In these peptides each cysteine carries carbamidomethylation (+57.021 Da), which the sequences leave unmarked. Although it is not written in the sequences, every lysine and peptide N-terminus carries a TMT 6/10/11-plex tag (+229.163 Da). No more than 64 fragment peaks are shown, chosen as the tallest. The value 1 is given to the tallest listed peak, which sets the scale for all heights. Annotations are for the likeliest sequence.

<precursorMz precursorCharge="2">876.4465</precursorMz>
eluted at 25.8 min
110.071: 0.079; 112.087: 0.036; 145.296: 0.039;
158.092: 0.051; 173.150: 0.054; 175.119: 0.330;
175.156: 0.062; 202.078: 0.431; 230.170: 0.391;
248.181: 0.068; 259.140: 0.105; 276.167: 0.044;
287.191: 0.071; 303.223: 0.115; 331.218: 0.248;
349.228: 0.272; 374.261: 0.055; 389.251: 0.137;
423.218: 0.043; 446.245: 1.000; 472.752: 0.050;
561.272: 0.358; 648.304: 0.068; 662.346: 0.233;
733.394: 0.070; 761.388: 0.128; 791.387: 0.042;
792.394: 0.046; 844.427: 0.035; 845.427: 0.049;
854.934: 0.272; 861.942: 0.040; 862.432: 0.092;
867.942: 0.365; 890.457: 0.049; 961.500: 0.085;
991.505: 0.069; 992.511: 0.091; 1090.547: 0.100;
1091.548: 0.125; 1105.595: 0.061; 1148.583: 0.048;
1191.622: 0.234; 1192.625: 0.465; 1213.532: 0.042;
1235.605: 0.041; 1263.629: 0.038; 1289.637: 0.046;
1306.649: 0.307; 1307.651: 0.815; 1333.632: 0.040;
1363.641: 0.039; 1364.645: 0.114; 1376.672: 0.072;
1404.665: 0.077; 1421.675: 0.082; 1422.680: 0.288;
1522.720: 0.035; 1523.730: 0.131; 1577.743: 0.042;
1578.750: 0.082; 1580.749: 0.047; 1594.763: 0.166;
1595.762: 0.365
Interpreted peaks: 112.087 is imm R-NH3, 158.092 is y1-NH3, 175.119 is y1, 230.170 is tag ion, 259.140 is y2-NH3, 276.167 is y2, 303.223 is a1, 331.218 is b1, 389.251 is y3, 446.245 is b2, 561.272 is b3, 648.304 is b4, 662.346 is y6, 733.394 is a5, 761.388 is b5, 791.387 is y7, 844.427 is b6-H2O, 862.432 is b6, 890.457 is y8, 961.500 is b7, 991.505 is y9, 1090.547 is b8, 1091.548 is b8 iso1, 1191.622 is y11, 1306.649 is y12, 1363.641 is b11, 1421.675 is y13
Best match: TN(deam)DSITVEGSELTR [99%]
PTMs: deamidation on N2
Molecular formula: C69[13C]4H123N18[15N]O30
Calculated monoisotopic mass: 1750.8788 Da
Explained intensity: 47%
Backbone bonds with an ion: 11 of 13
Residues the ladder does not order: G9-E11

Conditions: The sample was taken from Chryseobacterium sp. P567. Sample conditions: strain: WX1; material: cells; time: 24 h; medium: doxycycline degradation medium. Cleavage enzyme: trypsin. The peptide ions were fragmented by HCD; the mass spectrometer was Orbitrap Exploris 480.